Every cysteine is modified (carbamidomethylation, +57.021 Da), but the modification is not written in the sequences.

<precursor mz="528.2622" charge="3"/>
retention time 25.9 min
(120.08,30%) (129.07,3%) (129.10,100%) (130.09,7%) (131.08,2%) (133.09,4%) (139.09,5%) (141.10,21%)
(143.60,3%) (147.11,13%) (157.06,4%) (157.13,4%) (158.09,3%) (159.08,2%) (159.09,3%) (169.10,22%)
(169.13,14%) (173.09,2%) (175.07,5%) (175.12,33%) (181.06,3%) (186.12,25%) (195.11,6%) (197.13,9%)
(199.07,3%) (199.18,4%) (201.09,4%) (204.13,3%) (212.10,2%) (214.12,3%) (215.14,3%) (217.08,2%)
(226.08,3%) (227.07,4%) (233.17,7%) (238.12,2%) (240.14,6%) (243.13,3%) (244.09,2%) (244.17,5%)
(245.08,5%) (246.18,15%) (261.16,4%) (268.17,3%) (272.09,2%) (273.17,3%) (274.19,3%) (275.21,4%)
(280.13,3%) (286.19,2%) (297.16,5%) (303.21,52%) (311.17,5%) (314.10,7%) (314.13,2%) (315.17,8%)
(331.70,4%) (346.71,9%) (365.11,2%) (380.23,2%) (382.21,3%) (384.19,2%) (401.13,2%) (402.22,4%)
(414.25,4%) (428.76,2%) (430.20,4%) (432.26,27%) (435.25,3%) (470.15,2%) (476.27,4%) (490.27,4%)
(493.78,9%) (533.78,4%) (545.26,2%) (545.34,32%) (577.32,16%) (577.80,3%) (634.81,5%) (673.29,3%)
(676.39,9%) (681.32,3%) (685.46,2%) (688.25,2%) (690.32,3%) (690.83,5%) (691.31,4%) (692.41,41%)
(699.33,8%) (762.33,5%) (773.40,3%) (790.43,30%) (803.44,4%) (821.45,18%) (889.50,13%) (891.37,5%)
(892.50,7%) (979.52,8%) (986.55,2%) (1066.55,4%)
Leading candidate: GKEDSSSAEFLEKR (secure)
Modifications: none
Backbone bonds with an ion: 12 of 13
Protein match: Sorting nexin-1 (SNX1, Q13596)
Position in protein: 225-238
Species: Homo sapiens
What each peak is:
mz,ion
120.08,immonium F
131.08,internal SA-CO
143.60,y2-NH3++
157.06,internal SS-H2O
158.09,y1-NH3
159.08,internal SA
169.10,b2-NH3
173.09,internal AE-CO
175.07,internal SS
175.12,y1
186.12,b2
201.09,internal AE
215.14,internal LE-CO
217.08,internal ED-CO
227.07,internal ED-H2O
233.17,internal FL-CO
243.13,internal LE
245.08,internal ED
261.16,internal FL
273.17,y4++
286.19,y2-NH3
297.16,b3-H2O
303.21,y2
315.17,b3
346.71,y5++
402.22,y6-H2O++
414.25,y3-H2O
430.20,b4
432.26,y3
490.27,y8++
533.78,y9++
545.34,y4
634.81,y11++
673.29,b7-H2O
690.32,y12-H2O++
690.83,y12-H2O++ iso1
692.41,y5
699.33,y12++
762.33,b8
803.44,y6-H2O
821.45,y6
891.37,b9
892.50,y7
979.52,y8
1066.55,y9

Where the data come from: Species of origin: Homo sapiens. Fragmented using HCD.